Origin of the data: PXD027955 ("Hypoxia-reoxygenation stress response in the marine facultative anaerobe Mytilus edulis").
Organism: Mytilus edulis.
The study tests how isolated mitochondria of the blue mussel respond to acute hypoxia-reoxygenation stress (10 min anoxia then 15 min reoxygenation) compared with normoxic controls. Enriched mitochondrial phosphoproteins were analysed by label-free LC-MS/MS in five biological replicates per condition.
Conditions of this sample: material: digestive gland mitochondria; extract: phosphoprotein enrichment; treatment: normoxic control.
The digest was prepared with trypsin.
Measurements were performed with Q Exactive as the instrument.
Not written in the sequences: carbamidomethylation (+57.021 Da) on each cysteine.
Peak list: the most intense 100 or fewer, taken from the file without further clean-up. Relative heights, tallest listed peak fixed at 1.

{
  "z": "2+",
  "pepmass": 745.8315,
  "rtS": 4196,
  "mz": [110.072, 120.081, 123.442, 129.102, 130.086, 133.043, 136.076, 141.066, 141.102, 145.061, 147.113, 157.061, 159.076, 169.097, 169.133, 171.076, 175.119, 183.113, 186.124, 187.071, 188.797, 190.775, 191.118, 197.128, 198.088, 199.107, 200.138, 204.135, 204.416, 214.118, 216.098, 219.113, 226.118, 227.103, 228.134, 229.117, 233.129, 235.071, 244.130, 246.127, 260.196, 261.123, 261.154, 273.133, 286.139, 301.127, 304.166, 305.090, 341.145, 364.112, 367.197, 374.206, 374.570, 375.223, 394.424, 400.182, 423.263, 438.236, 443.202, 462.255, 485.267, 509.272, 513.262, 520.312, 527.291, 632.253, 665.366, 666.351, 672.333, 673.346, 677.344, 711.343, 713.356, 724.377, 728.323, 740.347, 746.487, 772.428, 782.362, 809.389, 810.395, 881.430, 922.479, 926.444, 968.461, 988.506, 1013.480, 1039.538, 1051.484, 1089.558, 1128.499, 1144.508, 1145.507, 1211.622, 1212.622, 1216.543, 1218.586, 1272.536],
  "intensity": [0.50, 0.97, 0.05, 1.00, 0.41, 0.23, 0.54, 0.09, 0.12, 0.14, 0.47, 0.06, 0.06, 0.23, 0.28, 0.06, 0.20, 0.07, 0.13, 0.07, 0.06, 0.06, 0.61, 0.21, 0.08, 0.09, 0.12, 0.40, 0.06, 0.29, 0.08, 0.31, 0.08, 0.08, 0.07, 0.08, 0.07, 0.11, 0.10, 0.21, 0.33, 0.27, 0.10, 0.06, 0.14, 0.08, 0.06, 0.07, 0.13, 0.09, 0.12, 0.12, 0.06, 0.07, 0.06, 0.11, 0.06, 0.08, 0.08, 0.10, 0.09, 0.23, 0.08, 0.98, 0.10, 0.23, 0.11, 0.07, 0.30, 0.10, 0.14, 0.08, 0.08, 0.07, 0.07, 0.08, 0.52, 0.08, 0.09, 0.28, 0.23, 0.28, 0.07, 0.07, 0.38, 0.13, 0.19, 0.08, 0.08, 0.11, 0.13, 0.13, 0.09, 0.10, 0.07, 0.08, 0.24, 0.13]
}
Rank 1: AFGSCSGFNTSDIK
Conf.: near certain
Modified residues: only the fixed ones
Monoisotopic mass: 1489.6507 Da
Precursor error: -1.5 ppm
Explained intensity: 32%
Backbone bonds with an ion: 9 of 13
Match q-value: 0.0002
Protein: Adenosine kinase (MEDL_45306, A0A8S3TLZ7)
Organism: Mytilus edulis
Neutral mass: 1489.648 Da
Peaks accounted for: imm(F) (120.081), y1-H2O (129.102), y1-NH3 (130.086), imm(C(cam)) (133.043), y1 (147.113), a2 (191.118), b2 (219.113), y2 (260.196), internal-GSC (305.090), y3 (375.223), y4 (462.255), y6 (677.344), y8 (881.430), y9 (968.461), y10 (1128.499)